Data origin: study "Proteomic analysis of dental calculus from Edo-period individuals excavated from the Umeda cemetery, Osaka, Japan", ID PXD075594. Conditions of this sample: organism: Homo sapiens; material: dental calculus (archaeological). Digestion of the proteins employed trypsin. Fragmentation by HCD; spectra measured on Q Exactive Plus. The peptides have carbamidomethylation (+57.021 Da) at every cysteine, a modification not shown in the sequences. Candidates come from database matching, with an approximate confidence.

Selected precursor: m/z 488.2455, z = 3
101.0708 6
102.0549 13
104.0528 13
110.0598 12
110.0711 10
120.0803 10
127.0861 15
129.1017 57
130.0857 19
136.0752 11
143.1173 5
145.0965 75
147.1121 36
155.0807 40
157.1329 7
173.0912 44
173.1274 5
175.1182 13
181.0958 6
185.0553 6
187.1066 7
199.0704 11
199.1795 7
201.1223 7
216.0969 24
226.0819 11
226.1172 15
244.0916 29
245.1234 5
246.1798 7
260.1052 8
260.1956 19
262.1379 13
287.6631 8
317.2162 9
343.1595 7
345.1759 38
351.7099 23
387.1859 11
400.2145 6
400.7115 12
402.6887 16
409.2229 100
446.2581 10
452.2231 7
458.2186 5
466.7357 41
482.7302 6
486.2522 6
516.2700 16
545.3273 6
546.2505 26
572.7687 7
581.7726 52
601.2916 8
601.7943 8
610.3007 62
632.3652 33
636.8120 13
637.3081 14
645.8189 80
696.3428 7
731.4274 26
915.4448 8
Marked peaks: 147.1121 (y1 +K), 351.7099 (y5^2), 409.2229 (y6^2 +D), 466.7357 (y7^2 +N(+0.98)), 516.2700 (y8^2 +V), 610.3007 (y10^2 +GM), 645.8189 (y11^2 +A), 696.3428 (y12^2 +T), 173.0912 (b2 +AT), 129.1017 (y1-H2O), 130.0857 (y1-NH3), 400.2145 (y6-H2O^2), 400.7115 (y6-NH3^2), 915.4448 (y7-NH3), 458.2186 (y7-NH3^2), 601.2916 (y10-H2O^2), 636.8120 (y11-H2O^2), 637.3081 (y11-NH3^2), 155.0807 (b2-H2O), 226.1172 (b3-H2O), 145.0965 (a2), 260.1052 (internal-AGM), 104.0528 (immonium M), 601.7943 (y10-H2O^2 iso1)
What it could be:
#1 ATAGMVN(+0.98)DRGWRK [99%]
Modified residues: deamidation on N7
Formula: C61H99N21O19S
Theoretical neutral mass: 1461.7147 Da
Explained intensity: 57%
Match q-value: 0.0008
Precursor neutral mass: 1461.715 Da
Residues whose order the peaks leave open: G4-M5, R9-R12